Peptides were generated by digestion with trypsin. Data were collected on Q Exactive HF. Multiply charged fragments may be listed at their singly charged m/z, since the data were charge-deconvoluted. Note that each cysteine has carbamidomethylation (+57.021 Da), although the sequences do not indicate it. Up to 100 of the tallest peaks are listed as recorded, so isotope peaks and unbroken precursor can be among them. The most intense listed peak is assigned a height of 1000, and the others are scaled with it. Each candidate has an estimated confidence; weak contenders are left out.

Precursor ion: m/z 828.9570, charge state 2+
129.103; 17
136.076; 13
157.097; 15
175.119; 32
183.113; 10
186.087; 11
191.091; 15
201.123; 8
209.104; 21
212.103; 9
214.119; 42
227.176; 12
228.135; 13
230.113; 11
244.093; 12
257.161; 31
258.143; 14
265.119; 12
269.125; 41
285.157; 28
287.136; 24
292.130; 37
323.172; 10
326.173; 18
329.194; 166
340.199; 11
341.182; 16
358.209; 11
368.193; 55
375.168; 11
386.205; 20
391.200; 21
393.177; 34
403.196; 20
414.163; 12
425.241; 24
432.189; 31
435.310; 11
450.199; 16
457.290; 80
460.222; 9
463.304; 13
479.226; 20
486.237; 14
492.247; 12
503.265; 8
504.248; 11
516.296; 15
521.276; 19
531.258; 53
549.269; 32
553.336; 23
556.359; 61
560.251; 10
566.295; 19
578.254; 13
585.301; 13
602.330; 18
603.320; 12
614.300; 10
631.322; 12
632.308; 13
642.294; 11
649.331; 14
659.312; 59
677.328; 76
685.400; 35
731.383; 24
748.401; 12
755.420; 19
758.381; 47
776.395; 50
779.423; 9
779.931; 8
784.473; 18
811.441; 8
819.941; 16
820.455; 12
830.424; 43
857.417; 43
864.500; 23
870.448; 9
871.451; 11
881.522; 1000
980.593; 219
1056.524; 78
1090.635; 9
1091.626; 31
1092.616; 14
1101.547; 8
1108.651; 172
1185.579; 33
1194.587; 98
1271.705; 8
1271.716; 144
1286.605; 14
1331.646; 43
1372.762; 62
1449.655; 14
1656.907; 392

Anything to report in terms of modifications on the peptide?
Negative.

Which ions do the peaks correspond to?
175.119 is y1, 329.194 is y3, 457.290 is y4, 556.359 is y5, 685.400 is y6, 784.473 is y7, 881.522 is y8, 980.593 is y9, 1108.651 is y10, 1271.716 is y11, 1372.762 is y12, 779.423 is y15^2, 157.097 is b2, 214.119 is b3, 285.157 is b4, 386.205 is b5, 549.269 is b6, 677.328 is b7, 776.395 is b8, 864.500 is y8-NH3, 1090.635 is y10-H2O, 1091.626 is y10-NH3, 368.193 is b5-H2O, 531.258 is b6-H2O, 659.312 is b7-H2O, 758.381 is b8-H2O, 129.103 is a2, 257.161 is a4, 358.209 is a5, 521.276 is a6, 649.331 is a7, 748.401 is a8, 1656.907 is p, 186.087 is internal-GGA, 212.103 is internal-GAT-H2O, 228.135 is internal-QV, 230.113 is internal-GAT, 265.119 is internal-TY, 287.136 is internal-GGAT, 292.130 is internal-YQ, 326.173 is internal-PVE, 375.168 is internal-TYQ-H2O, 391.200 is internal-YQV, 393.177 is internal-TYQ, 425.241 is internal-VPVE, 492.247 is internal-TYQV, 553.336 is internal-PVEVK, 136.076 is imm. Y, 779.931 is y15^2 M+1

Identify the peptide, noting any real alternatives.
VGGATYQVPVEVKPGR
Confidence: 0.99

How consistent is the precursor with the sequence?
Error in ppm: 0.0 (calculated m/z 828.9570).